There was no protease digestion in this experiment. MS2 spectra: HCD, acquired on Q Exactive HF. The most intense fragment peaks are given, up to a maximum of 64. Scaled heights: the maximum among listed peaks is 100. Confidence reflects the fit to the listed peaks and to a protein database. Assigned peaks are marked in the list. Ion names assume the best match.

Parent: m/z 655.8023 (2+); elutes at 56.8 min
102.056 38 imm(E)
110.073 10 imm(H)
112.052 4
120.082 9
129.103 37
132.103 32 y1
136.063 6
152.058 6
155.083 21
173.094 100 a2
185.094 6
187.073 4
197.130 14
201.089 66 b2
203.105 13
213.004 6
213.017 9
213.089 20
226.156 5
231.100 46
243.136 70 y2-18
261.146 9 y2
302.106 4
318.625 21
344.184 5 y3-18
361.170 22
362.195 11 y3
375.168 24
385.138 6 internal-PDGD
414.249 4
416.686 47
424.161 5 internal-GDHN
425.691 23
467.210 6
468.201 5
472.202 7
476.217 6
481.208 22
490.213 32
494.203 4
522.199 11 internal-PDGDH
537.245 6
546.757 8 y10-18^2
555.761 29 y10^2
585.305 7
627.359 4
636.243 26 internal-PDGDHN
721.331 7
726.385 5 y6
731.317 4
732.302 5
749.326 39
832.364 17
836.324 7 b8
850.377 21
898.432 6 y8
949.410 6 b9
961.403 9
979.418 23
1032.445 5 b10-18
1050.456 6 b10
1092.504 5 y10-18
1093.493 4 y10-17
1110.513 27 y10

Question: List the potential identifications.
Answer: AEPDGDHNITEL
Estimated probability: 0.99